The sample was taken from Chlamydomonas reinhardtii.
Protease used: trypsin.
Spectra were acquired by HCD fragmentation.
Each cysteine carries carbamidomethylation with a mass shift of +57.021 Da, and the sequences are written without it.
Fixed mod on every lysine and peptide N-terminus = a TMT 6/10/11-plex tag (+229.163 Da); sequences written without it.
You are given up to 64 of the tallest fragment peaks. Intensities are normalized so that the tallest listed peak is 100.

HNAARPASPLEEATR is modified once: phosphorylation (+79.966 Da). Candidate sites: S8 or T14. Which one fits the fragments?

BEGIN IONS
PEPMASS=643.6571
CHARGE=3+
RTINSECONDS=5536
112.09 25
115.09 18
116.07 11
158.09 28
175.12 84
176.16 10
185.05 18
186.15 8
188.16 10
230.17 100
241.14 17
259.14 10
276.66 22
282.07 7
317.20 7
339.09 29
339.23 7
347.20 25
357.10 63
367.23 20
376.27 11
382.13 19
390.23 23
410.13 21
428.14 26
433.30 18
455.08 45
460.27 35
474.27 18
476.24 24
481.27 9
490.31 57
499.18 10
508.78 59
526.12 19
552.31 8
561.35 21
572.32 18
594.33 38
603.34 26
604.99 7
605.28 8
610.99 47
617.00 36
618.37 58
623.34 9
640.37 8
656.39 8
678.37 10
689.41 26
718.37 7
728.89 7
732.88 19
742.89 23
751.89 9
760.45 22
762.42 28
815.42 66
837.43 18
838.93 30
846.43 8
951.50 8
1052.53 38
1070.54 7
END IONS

The site of modification is S8; the peptide is HNAARPAS[Phospho]PLEEATR. The observation of y3 at 347.20, y4 at 476.24 and y7 at 815.42 is consistent with S8 and inconsistent with T14.

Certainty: 99%
Peak labels:
112.09: R-17 immonium
158.09: y1-17
175.12: y1
230.17: cleaved tag
241.14: b2^2+
259.14: y2-17
276.66: b3^2+
339.23: a1
347.20: y3
367.23: b1
390.23: b5^2+
474.27: b7^2+
476.24: y4
481.27: b2
508.78: b8-98^2+
552.31: b3
605.28: y5
610.99: precursor-98^3+
623.34: b4
678.37: b11-98^2+
718.37: y6
732.88: y14-98^2+
742.89: b12-98^2+
762.42: b5-17
815.42: y7
1052.53: y10-98